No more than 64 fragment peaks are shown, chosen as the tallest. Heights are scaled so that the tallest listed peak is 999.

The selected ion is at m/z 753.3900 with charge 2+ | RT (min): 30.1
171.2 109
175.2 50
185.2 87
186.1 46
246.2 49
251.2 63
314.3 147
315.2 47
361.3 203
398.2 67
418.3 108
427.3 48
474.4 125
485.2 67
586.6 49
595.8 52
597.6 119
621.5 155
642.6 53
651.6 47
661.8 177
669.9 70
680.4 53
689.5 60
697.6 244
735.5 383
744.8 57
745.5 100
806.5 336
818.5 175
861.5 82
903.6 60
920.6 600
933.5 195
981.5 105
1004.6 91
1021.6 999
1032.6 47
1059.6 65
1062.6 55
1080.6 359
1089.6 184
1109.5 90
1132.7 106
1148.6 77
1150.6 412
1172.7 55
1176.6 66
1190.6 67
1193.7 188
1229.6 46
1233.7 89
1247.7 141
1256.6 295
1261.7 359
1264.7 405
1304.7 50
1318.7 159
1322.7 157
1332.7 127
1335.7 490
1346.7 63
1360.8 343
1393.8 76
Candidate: AVANETNANFISVR
Reliability: confident, 99%
Intensity explained: 49% | Bond coverage: 11 of 13 | Observed mass: 1504.765 Da
Ions assigned:
171.2 109 b(2)
175.2 50 y(1)
185.2 87 unknown
186.1 46 unknown
246.2 49 unknown
251.2 63 unknown
314.3 147 unknown
315.2 47 unknown
361.3 203 y(3)
398.2 67 unknown
418.3 108 unknown
427.3 48 unknown
474.4 125 y(4)
485.2 67 b(5)
586.6 49 unknown
595.8 52 unknown
597.6 119 unknown
621.5 155 y(5)
642.6 53 unknown
651.6 47 unknown
661.8 177 unknown
669.9 70 unknown
680.4 53 unknown
689.5 60 unknown
697.6 244 unknown
735.5 383 y(6)
744.8 57 unknown
745.5 100 unknown
806.5 336 y(7)
818.5 175 unknown
861.5 82 unknown
903.6 60 y(8)-NH3
920.6 600 y(8)
933.5 195 unknown
981.5 105 unknown
1004.6 91 y(9)-NH3
1021.6 999 y(9)
1032.6 47 b(10)
1059.6 65 unknown
1062.6 55 unknown
1080.6 359 unknown
1089.6 184 unknown
1109.5 90 unknown
1132.7 106 y(10)-H2O
1148.6 77 unknown
1150.6 412 y(10)
1172.7 55 unknown
1176.6 66 unknown
1190.6 67 unknown
1193.7 188 unknown
1229.6 46 unknown
1233.7 89 unknown
1247.7 141 y(11)-NH3
1256.6 295 unknown
1261.7 359 unknown
1264.7 405 y(11)
1304.7 50 unknown
1318.7 159 y(12)-NH3
1322.7 157 unknown
1332.7 127 unknown
1335.7 490 y(12)
1346.7 63 unknown
1360.8 343 unknown
1393.8 76 unknown

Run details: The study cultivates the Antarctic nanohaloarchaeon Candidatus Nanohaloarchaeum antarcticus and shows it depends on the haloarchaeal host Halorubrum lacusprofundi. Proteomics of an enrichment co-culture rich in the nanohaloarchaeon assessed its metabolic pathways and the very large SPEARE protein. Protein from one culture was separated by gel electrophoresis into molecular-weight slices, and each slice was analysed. Conditions of this sample: run type: fraction series; organism: Candidatus Nanohaloarchaeum antarcticus with Halorubrum lacusprofundi (enrichment co-culture); material: cells (whole cell protein extract); extract: SDS-PAGE gel slice, in-gel trypsin digest; fraction: gel slice 95-175 kDa. Proteolysis: trypsin. The mass spectrometer was Orbitrap Fusion Lumos. Fragment masses are of low resolution, good to about 0.5 m/z.